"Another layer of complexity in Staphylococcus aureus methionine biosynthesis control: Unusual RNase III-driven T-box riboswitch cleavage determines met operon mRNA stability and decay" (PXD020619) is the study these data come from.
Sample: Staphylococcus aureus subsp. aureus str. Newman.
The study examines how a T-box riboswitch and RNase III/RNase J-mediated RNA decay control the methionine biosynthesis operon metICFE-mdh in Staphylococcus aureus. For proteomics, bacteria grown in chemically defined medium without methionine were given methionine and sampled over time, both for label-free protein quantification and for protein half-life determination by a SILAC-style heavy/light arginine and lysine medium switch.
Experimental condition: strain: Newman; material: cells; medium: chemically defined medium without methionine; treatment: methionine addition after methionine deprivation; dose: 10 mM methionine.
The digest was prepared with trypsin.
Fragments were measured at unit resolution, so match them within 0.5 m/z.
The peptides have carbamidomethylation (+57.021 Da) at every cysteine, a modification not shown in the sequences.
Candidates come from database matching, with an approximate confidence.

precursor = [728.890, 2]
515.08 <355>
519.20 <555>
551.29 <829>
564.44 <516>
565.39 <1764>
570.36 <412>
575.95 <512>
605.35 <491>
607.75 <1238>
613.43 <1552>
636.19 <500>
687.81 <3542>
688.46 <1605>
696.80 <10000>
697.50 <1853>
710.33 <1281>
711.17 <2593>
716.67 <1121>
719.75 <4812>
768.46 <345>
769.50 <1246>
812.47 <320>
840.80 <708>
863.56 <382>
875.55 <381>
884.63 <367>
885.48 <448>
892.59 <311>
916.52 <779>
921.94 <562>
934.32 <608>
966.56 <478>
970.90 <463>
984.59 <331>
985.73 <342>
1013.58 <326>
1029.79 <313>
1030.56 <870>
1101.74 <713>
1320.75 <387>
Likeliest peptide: ELLANFGM[Oxidation]PFR[Label:13C(6)15N(4)]K[Label:13C(6)15N(2)], 99%
Mods: oxidation on M8, a heavy SILAC label on R11 and a heavy SILAC label on K12 | Formula: C54[13C]12H103N11[15N]6O17S | Monoisotopic mass: 1455.7663 Da | Matched intensity: 32% | Cleavages seen: 6 of 11 | Protein's organism: Staphylococcus aureus | Precursor neutral mass: 1455.765 Da | Order not fixed by the main ion series: E1-L2, G7-M8, P9-K12
Marked peaks: 551.29 y9++; 565.39 y4; 607.75 y10++; 688.46 b6; 719.75 precursor-H2O++; 769.50 y6; 875.55 b8-NH3; 892.59 b8; 916.52 y7; 1013.58 y8-NH3; 1030.56 y8; 1101.74 y9